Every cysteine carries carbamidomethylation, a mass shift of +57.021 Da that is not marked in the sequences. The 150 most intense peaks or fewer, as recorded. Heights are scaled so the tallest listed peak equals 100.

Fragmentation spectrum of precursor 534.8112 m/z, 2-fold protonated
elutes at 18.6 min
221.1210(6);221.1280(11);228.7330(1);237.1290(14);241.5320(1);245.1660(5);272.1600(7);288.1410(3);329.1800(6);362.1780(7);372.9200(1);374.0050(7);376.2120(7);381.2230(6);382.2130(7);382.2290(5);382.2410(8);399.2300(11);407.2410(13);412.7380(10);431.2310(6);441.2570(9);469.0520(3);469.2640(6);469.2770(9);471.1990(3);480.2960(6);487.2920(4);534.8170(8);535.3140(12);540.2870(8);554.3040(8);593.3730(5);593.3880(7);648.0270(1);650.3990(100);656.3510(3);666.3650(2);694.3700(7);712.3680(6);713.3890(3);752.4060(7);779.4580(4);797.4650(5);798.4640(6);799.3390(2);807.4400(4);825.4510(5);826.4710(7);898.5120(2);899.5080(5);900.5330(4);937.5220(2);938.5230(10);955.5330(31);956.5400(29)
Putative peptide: IGTFGIVHPK 99%
Calculated mass: 1067.6128 Da | Matched intensity: 49% | Backbone bonds with an ion: 8 of 9 | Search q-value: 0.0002 | Precursor neutral mass: 1067.608 Da | Order not fixed by the main ion series: P9-K10
Fragment ions:
272.1600	b3
381.2230	y3
399.2300	y7++
407.2410	GIVH internal
469.2640	y9-H2O++
480.2960	y4
593.3730	y5
650.3990	y6
797.4650	y7
807.4400	b8-H2O
825.4510	b8
898.5120	y8
937.5220	y9-H2O
955.5330	y9
956.5400	y9 isotope

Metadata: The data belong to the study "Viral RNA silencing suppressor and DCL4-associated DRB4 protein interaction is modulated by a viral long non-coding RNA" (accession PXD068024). Sample origin: Nicotiana benthamiana. Recorded for this sample: material: leaf; treatment: TurboID-EYFP-p14 (bait); extract: streptavidin enrichment of biotinylated proteins; dose: 200 µM biotin; time: 40 h post-infiltration plus 6 h biotin; method: timsTOF Pro 2, DDA. Proteins were cut into peptides with trypsin.